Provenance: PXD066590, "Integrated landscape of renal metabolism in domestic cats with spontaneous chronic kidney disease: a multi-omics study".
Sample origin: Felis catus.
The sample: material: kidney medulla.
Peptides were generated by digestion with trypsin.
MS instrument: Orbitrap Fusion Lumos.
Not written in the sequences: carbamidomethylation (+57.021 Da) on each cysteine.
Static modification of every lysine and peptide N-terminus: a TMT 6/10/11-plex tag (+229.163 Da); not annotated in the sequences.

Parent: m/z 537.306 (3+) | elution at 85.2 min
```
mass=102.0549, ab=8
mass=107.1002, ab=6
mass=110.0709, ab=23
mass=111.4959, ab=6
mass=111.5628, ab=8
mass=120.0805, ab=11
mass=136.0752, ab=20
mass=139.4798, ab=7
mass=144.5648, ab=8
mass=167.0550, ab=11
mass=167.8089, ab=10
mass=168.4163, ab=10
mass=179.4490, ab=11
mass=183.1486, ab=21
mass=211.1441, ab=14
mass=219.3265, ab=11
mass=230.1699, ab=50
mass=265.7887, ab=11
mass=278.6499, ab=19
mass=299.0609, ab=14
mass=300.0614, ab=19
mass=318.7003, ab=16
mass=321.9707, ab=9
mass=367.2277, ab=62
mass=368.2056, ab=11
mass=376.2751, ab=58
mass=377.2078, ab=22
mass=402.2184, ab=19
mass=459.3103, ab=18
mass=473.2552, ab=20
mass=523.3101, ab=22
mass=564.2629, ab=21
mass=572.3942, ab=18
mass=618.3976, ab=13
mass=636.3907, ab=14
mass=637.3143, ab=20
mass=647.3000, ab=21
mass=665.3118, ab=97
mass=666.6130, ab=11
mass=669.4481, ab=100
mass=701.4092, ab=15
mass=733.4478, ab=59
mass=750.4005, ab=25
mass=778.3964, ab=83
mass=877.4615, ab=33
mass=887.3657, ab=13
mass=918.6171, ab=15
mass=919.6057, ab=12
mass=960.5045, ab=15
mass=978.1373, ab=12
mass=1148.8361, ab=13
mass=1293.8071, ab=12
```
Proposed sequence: SSCTIVPLM(ox)K
ID confidence: 99%
PTMs: oxidation on M9
Formula: C64[13C]8H126N14[15N]2O20S2
Backbone bonds with an ion: 7 of 9
From protein: Fatty acid synthase (FASN, A0ABI7YDG3)
Annotated peaks:
```
mass=102.0549, ab=8, annotation=?
mass=107.1002, ab=6, annotation=?
mass=110.0709, ab=23, annotation=?
mass=111.4959, ab=6, annotation=?
mass=111.5628, ab=8, annotation=?
mass=120.0805, ab=11, annotation=?
mass=136.0752, ab=20, annotation=?
mass=139.4798, ab=7, annotation=?
mass=144.5648, ab=8, annotation=?
mass=167.0550, ab=11, annotation=?
mass=167.8089, ab=10, annotation=?
mass=168.4163, ab=10, annotation=?
mass=179.4490, ab=11, annotation=?
mass=183.1486, ab=21, annotation=internal-PL-CO
mass=211.1441, ab=14, annotation=internal-PL
mass=219.3265, ab=11, annotation=?
mass=230.1699, ab=50, annotation=whole tag
mass=265.7887, ab=11, annotation=?
mass=278.6499, ab=19, annotation=?
mass=299.0609, ab=14, annotation=?
mass=300.0614, ab=19, annotation=?
mass=318.7003, ab=16, annotation=y3++
mass=321.9707, ab=9, annotation=?
mass=367.2277, ab=62, annotation=y4++
mass=368.2056, ab=11, annotation=?
mass=376.2751, ab=58, annotation=y1
mass=377.2078, ab=22, annotation=?
mass=402.2184, ab=19, annotation=?
mass=459.3103, ab=18, annotation=y2-CH4SO
mass=473.2552, ab=20, annotation=?
mass=523.3101, ab=22, annotation=y2
mass=564.2629, ab=21, annotation=b3
mass=572.3942, ab=18, annotation=y3-CH4SO
mass=618.3976, ab=13, annotation=?
mass=636.3907, ab=14, annotation=y3
mass=637.3143, ab=20, annotation=a4
mass=647.3000, ab=21, annotation=b4-H2O
mass=665.3118, ab=97, annotation=b4
mass=666.6130, ab=11, annotation=?
mass=669.4481, ab=100, annotation=y4-CH4SO
mass=701.4092, ab=15, annotation=?
mass=733.4478, ab=59, annotation=y4
mass=750.4005, ab=25, annotation=a5
mass=778.3964, ab=83, annotation=b5
mass=877.4615, ab=33, annotation=b6
mass=887.3657, ab=13, annotation=?
mass=918.6171, ab=15, annotation=?
mass=919.6057, ab=12, annotation=?
mass=960.5045, ab=15, annotation=?
mass=978.1373, ab=12, annotation=?
mass=1148.8361, ab=13, annotation=?
mass=1293.8071, ab=12, annotation=?
```